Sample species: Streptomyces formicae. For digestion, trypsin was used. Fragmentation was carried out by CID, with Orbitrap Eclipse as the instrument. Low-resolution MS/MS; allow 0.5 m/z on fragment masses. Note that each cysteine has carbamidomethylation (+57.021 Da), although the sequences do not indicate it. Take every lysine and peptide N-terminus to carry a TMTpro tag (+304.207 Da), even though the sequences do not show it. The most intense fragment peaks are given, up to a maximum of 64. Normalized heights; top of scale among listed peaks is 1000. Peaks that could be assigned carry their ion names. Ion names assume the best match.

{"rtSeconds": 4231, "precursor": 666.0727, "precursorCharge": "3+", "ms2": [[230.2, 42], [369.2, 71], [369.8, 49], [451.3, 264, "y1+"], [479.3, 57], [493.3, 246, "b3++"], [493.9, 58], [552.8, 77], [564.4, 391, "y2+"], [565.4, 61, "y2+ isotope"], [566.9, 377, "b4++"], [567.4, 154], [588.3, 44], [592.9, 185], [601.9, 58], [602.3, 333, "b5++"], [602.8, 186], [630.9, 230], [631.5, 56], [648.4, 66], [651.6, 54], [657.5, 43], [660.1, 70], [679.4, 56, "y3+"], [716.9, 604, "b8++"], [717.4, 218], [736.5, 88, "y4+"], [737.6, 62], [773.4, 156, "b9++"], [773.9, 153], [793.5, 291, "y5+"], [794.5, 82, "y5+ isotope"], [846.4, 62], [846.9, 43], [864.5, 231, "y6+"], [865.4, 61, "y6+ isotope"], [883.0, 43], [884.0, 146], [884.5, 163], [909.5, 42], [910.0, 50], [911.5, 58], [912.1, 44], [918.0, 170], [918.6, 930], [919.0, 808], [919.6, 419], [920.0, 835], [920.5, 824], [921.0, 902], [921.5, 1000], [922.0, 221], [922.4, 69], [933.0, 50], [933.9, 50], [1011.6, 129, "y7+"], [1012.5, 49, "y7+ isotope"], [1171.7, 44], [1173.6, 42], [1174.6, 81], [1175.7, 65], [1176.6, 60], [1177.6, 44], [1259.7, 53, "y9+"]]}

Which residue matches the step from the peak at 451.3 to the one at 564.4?
The two peaks differ by 113.1; this matches leucine or isoleucine (L/I), residue mass 113.1.

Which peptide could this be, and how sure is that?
{"KTFFAGGDLK": 0.99}